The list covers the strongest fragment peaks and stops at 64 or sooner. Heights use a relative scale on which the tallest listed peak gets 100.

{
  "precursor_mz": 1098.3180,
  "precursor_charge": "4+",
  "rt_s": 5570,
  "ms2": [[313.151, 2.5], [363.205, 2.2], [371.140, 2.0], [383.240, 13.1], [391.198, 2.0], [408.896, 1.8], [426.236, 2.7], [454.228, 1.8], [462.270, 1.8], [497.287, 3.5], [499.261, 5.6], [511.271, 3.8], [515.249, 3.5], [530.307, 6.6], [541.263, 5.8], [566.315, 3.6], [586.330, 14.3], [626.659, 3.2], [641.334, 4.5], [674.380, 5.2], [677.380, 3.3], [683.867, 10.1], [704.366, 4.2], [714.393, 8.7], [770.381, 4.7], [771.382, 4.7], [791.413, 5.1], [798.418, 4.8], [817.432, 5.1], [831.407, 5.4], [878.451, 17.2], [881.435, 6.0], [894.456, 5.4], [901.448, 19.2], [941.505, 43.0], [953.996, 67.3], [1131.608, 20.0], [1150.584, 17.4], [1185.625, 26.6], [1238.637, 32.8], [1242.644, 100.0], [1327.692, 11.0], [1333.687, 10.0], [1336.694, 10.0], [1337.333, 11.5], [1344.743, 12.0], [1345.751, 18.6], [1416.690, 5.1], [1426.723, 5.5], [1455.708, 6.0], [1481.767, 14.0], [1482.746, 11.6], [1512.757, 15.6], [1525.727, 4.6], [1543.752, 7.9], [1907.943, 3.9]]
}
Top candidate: NLRDLLTDEPFSRQDIITLQDPTNLDKFNVSNFFHVK
Estimated probability: 90%
Molecular formula: C197H305N53O61
Theoretical neutral mass: 4389.2393 Da
Intensity explained: 58%
Bonds covered: 11 of 36
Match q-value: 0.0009
Source protein: RING-type E3 ubiquitin-protein ligase PPIL2 (Ppil2, Q9D787)
Residues: 140-176
Taxon: Mus musculus
Residues the ladder does not order: N1-D4, L5-D8, E9-D21, P22-L25, F28-V30, H35-K37
Interpreted peaks: {"383.24": "y3", "530.31": "y4", "677.38": "y5", "791.41": "y6", "878.45": "y7", "1238.64": "y10", "683.87": "y11^2", "1481.77": "y12", "954.00": "y16^2", "1150.58": "y29^3", "499.26": "b4", "941.51": "b8", "1242.64": "b21^2", "1512.76": "b26^2", "1336.69": "b34^3", "313.15": "int PTN", "391.20": "int DKF", "426.24": "int PTNL", "454.23": "int LQDP", "541.26": "int PTNLD"}

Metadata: Taxonomy: Mus musculus. Recorded for this sample: material: nuclear extract; extract: GFP-trap immunoprecipitate. The protease here was trypsin. The measurements used Q Exactive HF-X as the mass spectrometer and HCD for fragmentation.